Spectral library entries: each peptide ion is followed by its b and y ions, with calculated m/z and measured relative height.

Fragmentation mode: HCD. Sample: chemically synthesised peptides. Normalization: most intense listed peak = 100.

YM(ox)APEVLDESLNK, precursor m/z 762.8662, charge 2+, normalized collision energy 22
-----
147.113 3 y1
261.156 7 y2
311.106 97 b2
374.240 2 y3
382.143 89 b3
461.272 7 y4
572.298 13 y10 2+
590.314 6 y5
607.817 29 y11 2+
608.238 3 b5
681.334 12 y12 2+
705.341 15 y6
707.307 11 b6
818.425 18 y7
820.391 8 b7
917.494 7 y8
935.418 3 b8
1046.536 4 y9
1064.460 3 b9
1143.589 100 y10
1151.493 1 b10
1214.626 82 y11
1264.577 2 b11
1378.620 1 b12
-----

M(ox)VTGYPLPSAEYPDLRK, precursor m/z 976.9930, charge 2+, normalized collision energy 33
-----
247.111 33 b2
303.214 4 y2
348.159 16 b3
405.180 18 b4
416.298 58 y3
531.325 1 y4
568.244 9 b5
588.306 17 y10 2+
628.378 15 y5
644.848 1 y11 2+
665.296 1 b6
693.375 4 y12 2+
774.906 2 y13 2+
778.380 2 b7
791.441 18 y6
903.475 1 y16 2+
920.484 5 y7
991.521 6 y8
1078.553 6 y9
1175.605 66 y10
1288.690 8 y11
1385.742 100 y12
1548.806 3 y13
1605.827 8 y14
1706.875 6 y15
-----

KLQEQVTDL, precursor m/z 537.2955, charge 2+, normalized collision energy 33
-----
132.102 71 y1
242.186 8 b2
247.129 100 y2
314.177 10 b5 2+
348.177 18 y3
370.245 29 b3
414.235 16 b7 2+
499.287 17 b4
627.346 65 b5
726.414 63 b6
827.462 29 b7
942.489 70 b8
-----

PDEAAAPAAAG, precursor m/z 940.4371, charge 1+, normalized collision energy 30
-----
213.087 22 b2
218.114 12 y3
342.130 73 b3
386.203 100 y5
413.167 57 b4
457.241 30 y6
484.204 80 b5
555.241 76 b6
652.294 17 b7
723.331 23 b8
794.368 11 b9
-----

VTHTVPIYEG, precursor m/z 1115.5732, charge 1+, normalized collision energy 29
-----
338.182 41 b3
368.145 20 y3
439.230 100 b4
538.298 96 b5
578.282 64 y5
635.351 5 b6
677.350 16 y6
748.435 12 b7
911.499 9 b8
915.457 12 y8
1040.541 11 b9
-----

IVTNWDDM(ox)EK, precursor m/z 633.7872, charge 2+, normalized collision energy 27
-----
147.113 1 y1
213.160 37 b2
276.155 1 y2
314.207 7 b3
423.191 4 y3
428.250 2 b4
477.187 2 y7 2+
527.711 13 y8 2+
538.218 8 y4
577.245 3 y9 2+
614.330 2 b5
653.245 18 y5
839.324 29 y6
953.367 22 y7
991.419 5 b8
1054.415 100 y8
1153.483 10 y9
-----

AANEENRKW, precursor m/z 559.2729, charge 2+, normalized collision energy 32
-----
143.081 39 b2
205.097 23 y1
257.124 16 b3
333.192 11 y2
366.693 7 y5 2+
386.167 9 b4
431.214 20 y6 2+
457.228 9 b8 2+
488.236 82 y7 2+
489.293 11 y3
523.754 64 y8 2+
603.336 45 y4
732.379 100 y5
861.421 70 y6
913.449 25 b8
975.464 95 y7
-----

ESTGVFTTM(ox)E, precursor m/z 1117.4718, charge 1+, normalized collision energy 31
-----
295.096 100 y2
375.151 12 b4
396.144 70 y3
474.219 29 b5
497.191 27 y4
621.288 12 b6
644.260 36 y5
-----

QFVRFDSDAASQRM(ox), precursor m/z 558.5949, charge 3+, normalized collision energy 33
-----
166.053 59 y1
266.156 2 b4 2+
269.126 14 y4 2+
276.134 5 b2
304.645 8 y5 2+
322.154 12 y2
339.690 3 b5 2+
340.163 2 y6 2+
450.213 23 y3
498.233 7 b8 2+
537.245 100 y4
608.282 64 y5
650.291 6 y11 2+
679.319 23 y6
699.825 30 y12 2+
754.866 2 b13 2+
773.359 15 y13 2+
793.399 5 b6
794.346 6 y7
880.431 3 b7
881.378 6 y8
995.458 21 b8
1066.495 8 b9
-----